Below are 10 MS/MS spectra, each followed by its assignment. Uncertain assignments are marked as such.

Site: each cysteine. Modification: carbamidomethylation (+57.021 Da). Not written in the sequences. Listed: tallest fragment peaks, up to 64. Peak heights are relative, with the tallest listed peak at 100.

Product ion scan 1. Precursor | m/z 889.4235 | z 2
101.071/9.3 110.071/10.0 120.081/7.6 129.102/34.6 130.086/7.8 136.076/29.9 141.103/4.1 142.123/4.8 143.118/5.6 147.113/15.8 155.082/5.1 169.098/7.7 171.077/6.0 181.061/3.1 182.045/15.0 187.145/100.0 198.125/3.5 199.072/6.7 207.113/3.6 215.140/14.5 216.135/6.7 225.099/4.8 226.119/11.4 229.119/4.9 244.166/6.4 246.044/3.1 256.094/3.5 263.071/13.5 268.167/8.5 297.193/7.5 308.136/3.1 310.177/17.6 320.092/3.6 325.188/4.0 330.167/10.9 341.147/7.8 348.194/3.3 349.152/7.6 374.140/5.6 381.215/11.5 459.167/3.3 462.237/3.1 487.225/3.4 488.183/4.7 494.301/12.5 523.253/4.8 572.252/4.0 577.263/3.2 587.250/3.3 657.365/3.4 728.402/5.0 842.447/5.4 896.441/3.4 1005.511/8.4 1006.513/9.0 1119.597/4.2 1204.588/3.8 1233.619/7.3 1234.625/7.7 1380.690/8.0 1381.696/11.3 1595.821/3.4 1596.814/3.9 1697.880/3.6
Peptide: T[+79.9663]SKFDLYNAYLAYK isolated at M+1 [80%]; or TS[+79.9663]KFDLYNAYLAYK isolated at M+1 [15%]
Assignments for the first candidate:
120.081 → immonium F
129.102 → y1-H2O
130.086 → y1-NH3
136.076 → immonium Y
147.113 → y1
171.077 → b2-H3PO4
310.177 → y2
348.194 → internal AYL
349.152 → internal YNA
381.215 → y3
462.237 → internal LYNA
494.301 → y4
657.365 → y5
728.402 → y6
842.447 → y7
1005.511 → y8
1006.513 → y8 M+1
1233.619 → y10
1234.625 → y10 M+1
1380.690 → y11
1381.696 → y11 M+1
1595.821 → y13
1596.814 → y13 M+1

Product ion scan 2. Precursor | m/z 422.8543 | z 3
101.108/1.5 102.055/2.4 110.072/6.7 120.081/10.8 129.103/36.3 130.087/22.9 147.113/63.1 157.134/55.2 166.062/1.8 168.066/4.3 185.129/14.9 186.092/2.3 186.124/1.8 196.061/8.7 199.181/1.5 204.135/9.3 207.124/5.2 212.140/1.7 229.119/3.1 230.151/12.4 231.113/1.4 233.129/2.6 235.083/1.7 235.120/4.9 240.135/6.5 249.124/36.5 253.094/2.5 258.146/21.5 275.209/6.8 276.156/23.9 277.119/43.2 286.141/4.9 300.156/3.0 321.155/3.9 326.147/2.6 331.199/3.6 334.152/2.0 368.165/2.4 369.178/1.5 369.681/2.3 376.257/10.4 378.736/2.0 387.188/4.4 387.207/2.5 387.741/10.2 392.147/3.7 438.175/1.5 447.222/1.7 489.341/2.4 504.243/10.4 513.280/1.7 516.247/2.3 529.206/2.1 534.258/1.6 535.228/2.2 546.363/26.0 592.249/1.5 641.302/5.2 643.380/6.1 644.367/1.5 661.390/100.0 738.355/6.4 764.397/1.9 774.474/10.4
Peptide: no confident match

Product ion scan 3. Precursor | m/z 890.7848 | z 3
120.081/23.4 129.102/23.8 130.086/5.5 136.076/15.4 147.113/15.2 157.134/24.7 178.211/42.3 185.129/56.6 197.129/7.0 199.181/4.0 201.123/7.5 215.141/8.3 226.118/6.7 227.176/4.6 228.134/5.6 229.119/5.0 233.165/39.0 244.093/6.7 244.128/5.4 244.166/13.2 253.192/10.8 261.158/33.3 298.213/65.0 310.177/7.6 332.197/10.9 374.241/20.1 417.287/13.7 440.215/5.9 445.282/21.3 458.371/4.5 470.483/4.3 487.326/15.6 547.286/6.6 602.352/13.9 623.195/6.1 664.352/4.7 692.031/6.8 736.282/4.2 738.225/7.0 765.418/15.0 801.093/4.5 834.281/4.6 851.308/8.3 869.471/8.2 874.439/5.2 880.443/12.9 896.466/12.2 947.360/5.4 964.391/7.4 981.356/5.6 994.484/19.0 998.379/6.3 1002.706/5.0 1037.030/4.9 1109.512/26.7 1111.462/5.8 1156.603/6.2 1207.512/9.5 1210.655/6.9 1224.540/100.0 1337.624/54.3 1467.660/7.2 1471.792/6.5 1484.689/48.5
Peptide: no reliable match

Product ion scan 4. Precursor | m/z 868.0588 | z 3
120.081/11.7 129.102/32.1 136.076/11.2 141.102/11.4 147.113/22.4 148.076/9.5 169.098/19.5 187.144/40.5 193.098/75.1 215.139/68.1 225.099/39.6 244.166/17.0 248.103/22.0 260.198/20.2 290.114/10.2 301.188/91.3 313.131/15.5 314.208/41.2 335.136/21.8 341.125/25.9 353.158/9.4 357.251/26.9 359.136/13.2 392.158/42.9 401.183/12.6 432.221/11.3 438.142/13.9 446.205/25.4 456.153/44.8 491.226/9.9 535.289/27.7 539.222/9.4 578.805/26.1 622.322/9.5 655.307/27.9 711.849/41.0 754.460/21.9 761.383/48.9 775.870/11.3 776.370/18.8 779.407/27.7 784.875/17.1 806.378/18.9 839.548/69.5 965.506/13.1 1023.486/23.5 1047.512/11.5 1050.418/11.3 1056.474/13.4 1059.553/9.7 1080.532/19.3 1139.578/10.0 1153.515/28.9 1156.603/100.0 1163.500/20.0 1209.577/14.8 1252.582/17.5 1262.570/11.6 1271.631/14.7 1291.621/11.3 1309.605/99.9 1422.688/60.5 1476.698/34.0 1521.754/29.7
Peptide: no peptide assigned

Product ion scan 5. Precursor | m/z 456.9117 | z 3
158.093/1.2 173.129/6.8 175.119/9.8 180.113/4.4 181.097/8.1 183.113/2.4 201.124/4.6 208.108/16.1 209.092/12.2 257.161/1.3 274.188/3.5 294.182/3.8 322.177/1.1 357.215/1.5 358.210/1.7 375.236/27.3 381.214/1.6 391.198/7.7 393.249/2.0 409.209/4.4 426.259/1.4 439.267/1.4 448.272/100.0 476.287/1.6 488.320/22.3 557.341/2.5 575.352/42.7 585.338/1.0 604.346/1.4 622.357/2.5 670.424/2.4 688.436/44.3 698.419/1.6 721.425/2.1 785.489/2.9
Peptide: no reliable match

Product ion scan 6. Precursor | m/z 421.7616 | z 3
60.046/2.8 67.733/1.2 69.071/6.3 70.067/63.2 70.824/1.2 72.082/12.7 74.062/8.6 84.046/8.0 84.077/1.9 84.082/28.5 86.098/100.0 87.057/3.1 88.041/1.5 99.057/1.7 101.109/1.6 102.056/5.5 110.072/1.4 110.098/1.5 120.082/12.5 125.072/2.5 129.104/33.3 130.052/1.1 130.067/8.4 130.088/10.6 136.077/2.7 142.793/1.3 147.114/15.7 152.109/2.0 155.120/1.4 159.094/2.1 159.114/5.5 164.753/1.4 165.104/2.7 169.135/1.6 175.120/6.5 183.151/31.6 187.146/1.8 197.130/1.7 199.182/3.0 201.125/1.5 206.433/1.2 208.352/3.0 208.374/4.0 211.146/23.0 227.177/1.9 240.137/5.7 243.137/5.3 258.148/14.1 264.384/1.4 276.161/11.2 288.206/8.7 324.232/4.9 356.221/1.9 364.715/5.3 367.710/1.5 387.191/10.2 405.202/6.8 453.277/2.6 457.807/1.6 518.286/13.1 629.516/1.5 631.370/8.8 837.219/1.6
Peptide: no confident match

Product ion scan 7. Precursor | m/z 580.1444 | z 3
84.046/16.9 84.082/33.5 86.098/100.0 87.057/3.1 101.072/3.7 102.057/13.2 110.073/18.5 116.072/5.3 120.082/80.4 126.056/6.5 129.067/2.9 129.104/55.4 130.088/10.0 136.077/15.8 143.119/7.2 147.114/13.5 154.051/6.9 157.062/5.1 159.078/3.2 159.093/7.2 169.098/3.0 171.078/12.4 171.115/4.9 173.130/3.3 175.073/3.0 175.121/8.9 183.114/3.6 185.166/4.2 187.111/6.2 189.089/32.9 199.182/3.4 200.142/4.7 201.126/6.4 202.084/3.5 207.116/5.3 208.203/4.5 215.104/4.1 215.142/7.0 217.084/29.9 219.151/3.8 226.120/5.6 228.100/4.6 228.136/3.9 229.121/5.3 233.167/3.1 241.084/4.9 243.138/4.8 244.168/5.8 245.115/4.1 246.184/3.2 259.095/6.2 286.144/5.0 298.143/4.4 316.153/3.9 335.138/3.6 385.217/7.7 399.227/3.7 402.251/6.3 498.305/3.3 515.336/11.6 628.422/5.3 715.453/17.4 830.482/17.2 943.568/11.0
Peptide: no reliable match

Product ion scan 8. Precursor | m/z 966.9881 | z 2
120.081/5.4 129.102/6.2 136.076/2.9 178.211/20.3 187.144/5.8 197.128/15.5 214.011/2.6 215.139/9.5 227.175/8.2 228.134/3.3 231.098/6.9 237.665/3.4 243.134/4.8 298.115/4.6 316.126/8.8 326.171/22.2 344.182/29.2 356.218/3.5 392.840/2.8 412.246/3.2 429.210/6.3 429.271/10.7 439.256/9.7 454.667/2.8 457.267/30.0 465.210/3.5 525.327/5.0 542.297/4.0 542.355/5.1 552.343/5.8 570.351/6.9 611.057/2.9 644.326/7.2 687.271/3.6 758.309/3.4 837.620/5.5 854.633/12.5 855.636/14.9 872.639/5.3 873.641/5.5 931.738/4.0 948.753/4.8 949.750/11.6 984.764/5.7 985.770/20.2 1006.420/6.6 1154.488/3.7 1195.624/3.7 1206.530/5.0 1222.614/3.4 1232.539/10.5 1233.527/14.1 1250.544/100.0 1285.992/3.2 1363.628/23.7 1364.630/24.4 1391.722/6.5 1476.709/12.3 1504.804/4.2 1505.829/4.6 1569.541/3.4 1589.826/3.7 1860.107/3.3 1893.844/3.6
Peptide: unknown

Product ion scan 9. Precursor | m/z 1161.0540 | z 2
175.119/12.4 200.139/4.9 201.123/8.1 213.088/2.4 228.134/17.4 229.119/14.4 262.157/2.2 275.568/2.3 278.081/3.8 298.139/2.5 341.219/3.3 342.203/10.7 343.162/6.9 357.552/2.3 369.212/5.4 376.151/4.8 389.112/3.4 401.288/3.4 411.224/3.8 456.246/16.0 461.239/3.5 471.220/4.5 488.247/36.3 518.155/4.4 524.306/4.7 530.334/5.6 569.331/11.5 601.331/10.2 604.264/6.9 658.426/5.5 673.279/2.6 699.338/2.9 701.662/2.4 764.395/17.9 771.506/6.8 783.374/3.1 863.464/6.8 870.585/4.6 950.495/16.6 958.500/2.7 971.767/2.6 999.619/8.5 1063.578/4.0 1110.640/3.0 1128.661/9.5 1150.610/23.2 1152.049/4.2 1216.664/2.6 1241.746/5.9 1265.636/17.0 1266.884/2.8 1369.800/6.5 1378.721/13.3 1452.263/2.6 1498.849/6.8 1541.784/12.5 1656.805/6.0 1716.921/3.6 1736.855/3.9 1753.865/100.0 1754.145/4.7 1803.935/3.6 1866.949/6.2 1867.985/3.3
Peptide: unknown

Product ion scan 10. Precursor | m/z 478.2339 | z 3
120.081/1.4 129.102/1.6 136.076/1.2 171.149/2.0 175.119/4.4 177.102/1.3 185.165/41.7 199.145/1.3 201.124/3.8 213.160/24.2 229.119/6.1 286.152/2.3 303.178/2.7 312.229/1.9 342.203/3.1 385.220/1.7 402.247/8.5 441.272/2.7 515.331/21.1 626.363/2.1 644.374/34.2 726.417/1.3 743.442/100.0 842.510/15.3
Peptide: S[+79.9663]KT[+79.9663]IVVEIVQR isolated at M+1 [99%]
Bond coverage: 7 of 10
Assignments:
171.149 → internal VV-CO
175.119 → y1
185.165 → internal IV-CO
199.145 → internal VV
201.124 → internal VE-CO
213.160 → internal IV
229.119 → internal VE
286.152 → y2-NH3
303.178 → y2
312.229 → internal IVV
342.203 → internal VEI
385.220 → y3-NH3
402.247 → y3
441.272 → internal IVVE
515.331 → y4
626.363 → y5-H2O
644.374 → y5
726.417 → y6-NH3
743.442 → y6
842.510 → y7

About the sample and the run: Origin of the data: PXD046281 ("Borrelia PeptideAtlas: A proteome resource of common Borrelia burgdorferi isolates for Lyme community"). Sample source (organism): Borreliella burgdorferi. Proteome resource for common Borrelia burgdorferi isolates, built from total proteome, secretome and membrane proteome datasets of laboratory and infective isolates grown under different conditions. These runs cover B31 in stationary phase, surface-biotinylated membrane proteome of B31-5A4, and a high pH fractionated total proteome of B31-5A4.